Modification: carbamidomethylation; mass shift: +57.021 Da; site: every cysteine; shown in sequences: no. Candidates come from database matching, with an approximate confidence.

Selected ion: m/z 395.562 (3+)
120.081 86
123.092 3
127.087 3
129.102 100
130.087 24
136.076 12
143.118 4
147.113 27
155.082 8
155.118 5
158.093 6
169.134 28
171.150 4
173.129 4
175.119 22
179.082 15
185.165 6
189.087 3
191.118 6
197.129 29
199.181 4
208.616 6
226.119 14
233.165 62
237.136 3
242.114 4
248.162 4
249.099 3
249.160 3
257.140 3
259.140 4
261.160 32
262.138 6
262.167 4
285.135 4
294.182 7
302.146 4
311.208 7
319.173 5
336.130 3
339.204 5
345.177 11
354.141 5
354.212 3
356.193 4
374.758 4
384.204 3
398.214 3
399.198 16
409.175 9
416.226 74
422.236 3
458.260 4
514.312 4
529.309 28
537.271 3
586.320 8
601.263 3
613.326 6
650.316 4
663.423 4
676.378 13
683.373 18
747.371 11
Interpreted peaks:
- y1-H2O, 129.10
- y1-NH3, 130.09
- y1, 147.11
- a2, 169.13
- b2, 197.13
- y2, 262.14
- y3-CH4SO, 345.18
- y3, 409.18
- y4-CH4SO, 458.26
- y6-CH4SO, 586.32
- y6, 650.32
- b7, 663.42
- y7-CH4SO, 683.37
- y7, 747.37
Proposed sequence: [Delta:H(2)C(2)]-IGLKPGAIM[Oxidation]DK (prob. 85%)
Modified residues: an acetaldehyde adduct on the N-terminus and oxidation on M9 | Bonds covered: 7 of 10 | Protein: Pyruvate, phosphate dikinase (TDE_0844, Q73PF5) | Position in protein: 174-184 | Organism: Treponema denticola | Residues the ladder does not order: I1-G2, L3-K4, G6-A7

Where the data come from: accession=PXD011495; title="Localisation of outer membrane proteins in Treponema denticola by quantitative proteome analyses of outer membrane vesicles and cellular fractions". The origin of the sample is Treponema denticola ATCC 35405. Conditions of this sample: strain: ATCC 35405. Digestion: trypsin. Acquisition: HCD on Q Exactive.